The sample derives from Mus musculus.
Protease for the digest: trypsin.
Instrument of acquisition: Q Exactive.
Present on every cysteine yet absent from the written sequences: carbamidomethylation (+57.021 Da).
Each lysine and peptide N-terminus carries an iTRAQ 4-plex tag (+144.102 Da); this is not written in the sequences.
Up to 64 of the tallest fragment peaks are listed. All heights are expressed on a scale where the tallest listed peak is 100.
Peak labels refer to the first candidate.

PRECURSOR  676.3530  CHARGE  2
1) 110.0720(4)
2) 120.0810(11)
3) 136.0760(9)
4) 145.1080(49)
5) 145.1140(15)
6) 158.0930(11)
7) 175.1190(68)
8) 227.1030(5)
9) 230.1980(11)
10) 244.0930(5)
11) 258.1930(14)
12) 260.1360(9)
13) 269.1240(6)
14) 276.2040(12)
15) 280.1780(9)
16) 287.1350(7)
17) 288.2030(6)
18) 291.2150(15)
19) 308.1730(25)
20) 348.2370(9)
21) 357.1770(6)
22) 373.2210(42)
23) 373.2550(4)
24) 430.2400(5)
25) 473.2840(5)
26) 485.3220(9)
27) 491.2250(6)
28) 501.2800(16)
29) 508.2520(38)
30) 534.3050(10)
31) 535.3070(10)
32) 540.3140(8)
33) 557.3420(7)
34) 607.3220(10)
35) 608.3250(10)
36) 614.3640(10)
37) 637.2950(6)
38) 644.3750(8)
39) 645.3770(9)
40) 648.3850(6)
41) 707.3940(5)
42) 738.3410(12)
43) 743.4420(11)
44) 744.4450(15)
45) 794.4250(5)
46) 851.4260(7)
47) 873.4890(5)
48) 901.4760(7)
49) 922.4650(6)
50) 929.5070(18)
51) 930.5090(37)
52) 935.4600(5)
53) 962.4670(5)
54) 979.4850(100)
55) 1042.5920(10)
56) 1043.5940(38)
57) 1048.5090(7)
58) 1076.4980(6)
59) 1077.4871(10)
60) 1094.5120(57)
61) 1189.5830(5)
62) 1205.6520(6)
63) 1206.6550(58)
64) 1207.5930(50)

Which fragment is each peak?
120.0810 -> F immonium, 145.1080 -> intact tag, 158.0930 -> y1-NH3, 175.1190 -> y1, 230.1980 -> a1, 244.0930 -> internal N(deam)GA, 258.1930 -> b1, 287.1350 -> y2-NH3, 357.1770 -> internal N(deam)GAI, 373.2210 -> b2, 430.2400 -> b3, 473.2840 -> a4, 491.2250 -> y4-NH3, 501.2800 -> b4, 508.2520 -> y4, 614.3640 -> b5, 637.2950 -> y5, 738.3410 -> y6, 851.4260 -> y7, 901.4760 -> b8, 922.4650 -> y8, 962.4670 -> y9-NH3, 979.4850 -> y9, 1076.4980 -> y10-H2O, 1077.4871 -> y10-NH3, 1094.5120 -> y10

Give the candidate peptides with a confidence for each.
LN(deam)GAITEGFER
Conf.: almost certain

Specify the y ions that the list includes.
y1, y4, y5, y6, y7, y8, y9 and y10.